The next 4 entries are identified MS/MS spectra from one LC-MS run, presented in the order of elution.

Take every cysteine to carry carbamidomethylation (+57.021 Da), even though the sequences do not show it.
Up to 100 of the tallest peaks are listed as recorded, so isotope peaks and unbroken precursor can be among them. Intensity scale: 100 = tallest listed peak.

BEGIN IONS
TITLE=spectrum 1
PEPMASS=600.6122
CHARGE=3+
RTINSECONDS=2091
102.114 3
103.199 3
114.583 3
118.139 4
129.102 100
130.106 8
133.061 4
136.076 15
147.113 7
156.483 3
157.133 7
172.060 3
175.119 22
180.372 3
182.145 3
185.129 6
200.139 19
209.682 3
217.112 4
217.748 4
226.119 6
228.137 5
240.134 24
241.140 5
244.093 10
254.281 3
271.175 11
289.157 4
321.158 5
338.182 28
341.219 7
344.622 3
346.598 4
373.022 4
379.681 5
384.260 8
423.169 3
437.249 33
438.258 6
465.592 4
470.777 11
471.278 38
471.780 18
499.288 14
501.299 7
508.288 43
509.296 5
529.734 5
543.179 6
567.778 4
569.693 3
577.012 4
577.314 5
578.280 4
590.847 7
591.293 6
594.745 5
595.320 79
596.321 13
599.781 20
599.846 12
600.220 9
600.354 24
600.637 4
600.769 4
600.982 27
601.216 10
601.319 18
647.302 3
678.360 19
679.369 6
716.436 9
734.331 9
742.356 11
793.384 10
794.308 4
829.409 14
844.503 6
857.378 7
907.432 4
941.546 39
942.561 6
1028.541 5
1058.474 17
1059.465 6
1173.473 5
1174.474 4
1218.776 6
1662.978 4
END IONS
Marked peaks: y1 (175.12), y2 (338.18), y3 (437.25), y4 (508.29), y5 (595.32), y6 (742.36), y7 (857.38), y10 (1173.47), b2 (200.14), b3 (271.18), b4 (384.26), b5 (499.29), b8 (829.41), b10 (1058.47), b10++ (529.73), y2-NH3 (321.16), y5-H2O (577.31), y5-H2O++ (289.16), y6-CH4SO (678.36), y7-CH4SO (793.38), y8-CH4SO (907.43), b11-NH3++ (594.75), AL-CO internal (157.13), AL internal (185.13), DQ internal (244.09), Imm-Y (136.08), y4 iso1 (509.30), y5 iso1 (596.32), y6-CH4SO iso1 (679.37), y10 iso1 (1174.47)
ID: AKALDQSDNDM(+15.99)SAVYR
How sure: confident
Close rivals: none found
Molecular formula: C73H118N22O29S
Monoisotopic mass: 1798.8156 Da
Mass error: -0.4 ppm
Explained intensity: 43%
Backbone bonds with an ion: 13 of 15
Measured neutral mass: 1798.815 Da

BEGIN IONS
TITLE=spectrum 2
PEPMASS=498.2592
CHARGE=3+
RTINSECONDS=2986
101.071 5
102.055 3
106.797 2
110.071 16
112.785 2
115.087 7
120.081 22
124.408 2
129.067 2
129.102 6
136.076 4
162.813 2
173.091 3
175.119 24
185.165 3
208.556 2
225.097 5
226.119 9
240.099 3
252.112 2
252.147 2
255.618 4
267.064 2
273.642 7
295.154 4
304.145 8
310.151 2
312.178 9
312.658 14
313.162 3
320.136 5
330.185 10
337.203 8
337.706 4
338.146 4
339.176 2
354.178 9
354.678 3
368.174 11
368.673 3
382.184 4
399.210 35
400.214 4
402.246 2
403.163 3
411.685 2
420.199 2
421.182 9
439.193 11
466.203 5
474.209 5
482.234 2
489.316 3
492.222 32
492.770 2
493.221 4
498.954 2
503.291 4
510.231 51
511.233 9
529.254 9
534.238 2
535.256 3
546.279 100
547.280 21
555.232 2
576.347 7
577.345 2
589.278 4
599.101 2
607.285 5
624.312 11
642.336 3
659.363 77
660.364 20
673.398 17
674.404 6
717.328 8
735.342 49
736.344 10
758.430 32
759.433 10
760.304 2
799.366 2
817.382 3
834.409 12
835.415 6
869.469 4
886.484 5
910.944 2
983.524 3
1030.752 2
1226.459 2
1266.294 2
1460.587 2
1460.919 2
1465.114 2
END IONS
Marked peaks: y1 (175.12), y2 (312.18), y3 (399.21), y4 (546.28), y4++ (273.64), y5 (659.36), y5++ (330.19), y6 (758.43), y7 (886.48), b3 (338.15), b4 (439.19), b5 (510.23), b5++ (255.62), b6 (607.29), b6++ (304.15), b7 (735.34), b7++ (368.17), b8 (834.41), y2-NH3 (295.15), y3-NH3 (382.18), y4-NH3 (529.25), y5-NH3 (642.34), y7-NH3 (869.47), b3-H2O (320.14), b4-H2O (421.18), b5-H2O (492.22), b6-H2O (589.28), b7-H2O (717.33), b8-NH3 (817.38), a2 (173.09), a3 (310.15), a5 (482.23), SH internal (225.10), PQ internal (226.12), Imm-Q (101.07), Imm-H (110.07), Imm-F (120.08), b7++ iso1 (368.67), y3 iso1 (400.21), b5-H2O iso1 (493.22), b5 iso1 (511.23), y4 iso1 (547.28), y5 iso1 (660.36), b7 iso1 (736.34), y6 iso1 (759.43), b8 iso1 (835.42)
ID: (+42.01)-ASHTAPQVLFSHR
How sure: confident
Close rivals: none found
Molecular formula: C66H101N21O19
Monoisotopic mass: 1491.7583 Da
Mass error: -1.7 ppm
Explained intensity: 78%
Backbone bonds with an ion: 10 of 12
Measured neutral mass: 1491.756 Da

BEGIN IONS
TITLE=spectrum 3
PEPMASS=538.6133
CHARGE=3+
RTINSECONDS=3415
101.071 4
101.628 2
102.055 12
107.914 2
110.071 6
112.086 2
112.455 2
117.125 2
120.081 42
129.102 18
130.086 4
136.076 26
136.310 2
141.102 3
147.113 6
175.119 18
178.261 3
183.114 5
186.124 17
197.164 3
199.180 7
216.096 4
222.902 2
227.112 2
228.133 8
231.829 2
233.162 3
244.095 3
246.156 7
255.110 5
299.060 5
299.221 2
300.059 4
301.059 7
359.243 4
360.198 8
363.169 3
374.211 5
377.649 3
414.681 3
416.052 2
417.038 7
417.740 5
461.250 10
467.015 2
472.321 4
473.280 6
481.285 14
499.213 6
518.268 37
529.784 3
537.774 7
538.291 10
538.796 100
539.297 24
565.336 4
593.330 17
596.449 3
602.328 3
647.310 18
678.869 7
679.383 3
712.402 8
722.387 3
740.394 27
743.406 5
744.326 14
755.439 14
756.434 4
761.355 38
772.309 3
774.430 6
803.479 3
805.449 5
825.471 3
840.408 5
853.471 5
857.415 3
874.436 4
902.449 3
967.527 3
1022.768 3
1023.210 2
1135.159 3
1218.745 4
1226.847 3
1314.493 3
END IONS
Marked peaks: y1 (175.12), y2 (246.16), y3 (374.21), y4 (461.25), y5 (518.27), y6 (647.31), y7 (761.36), y8 (874.44), b5 (593.33), b6 (740.39), b7 (853.47), b8 (967.53), y7-NH3 (744.33), y8-NH3 (857.42), b6-H2O (722.39), a5 (565.34), a6 (712.40), SQ internal (216.10), LN internal (228.13), Imm-Q (101.07), Imm-E (102.06), Imm-R-NH3 (112.09), Imm-F (120.08), Imm-Y (136.08)
ID: KITSYFLNEGSQAR
How sure: confident
Close rivals: none found
Molecular formula: C71H112N20O23
Monoisotopic mass: 1612.8209 Da
Mass error: -1.8 ppm
Explained intensity: 44%
Backbone bonds with an ion: 9 of 13
Measured neutral mass: 1612.818 Da

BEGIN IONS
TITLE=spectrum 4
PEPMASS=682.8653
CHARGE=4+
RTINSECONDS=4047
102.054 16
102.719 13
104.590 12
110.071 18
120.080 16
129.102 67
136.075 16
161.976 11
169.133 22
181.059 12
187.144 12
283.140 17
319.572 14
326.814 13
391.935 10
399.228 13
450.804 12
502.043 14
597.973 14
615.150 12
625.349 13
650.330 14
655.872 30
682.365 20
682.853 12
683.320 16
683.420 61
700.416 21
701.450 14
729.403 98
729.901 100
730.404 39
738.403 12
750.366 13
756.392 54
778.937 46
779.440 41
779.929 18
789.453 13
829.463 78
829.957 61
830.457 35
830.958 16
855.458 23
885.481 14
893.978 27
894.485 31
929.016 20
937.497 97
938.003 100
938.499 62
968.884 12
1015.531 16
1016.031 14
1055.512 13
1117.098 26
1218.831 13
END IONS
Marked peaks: y5 (700.42), y10++ (655.87), y11++ (729.40), y12++ (778.94), y13++ (829.46), y14++ (893.98), y15++ (937.50), y17++ (1015.53), b8 (756.39), b9 (855.46), y1-H2O (129.10), y6-H2O++ (399.23), y14-NH3++ (885.48), b3-H2O (283.14), Imm-E (102.05), Imm-H (110.07), Imm-F (120.08), y11++ iso1 (729.90), y11++ iso2 (730.40), y12++ iso1 (779.44), y13++ iso1 (829.96), y13++ iso2 (830.46), y13++ iso3 (830.96), y14++ iso1 (894.49), y15++ iso1 (938.00), y15++ iso2 (938.50), y17++ iso1 (1016.03)
ID: N(+0.98)GKPVTTGVSETVFLPREDHLFRK
How sure: probable
Close rivals: none found
Molecular formula: C122H194N34O37
Monoisotopic mass: 2727.4344 Da
Mass error: -0.8 ppm
Explained intensity: 71%
Backbone bonds with an ion: 9 of 23
Measured neutral mass: 2727.432 Da

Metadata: Derived from Homo sapiens. The protein sample was treated with trypsin for digestion. Fragmentation: HCD.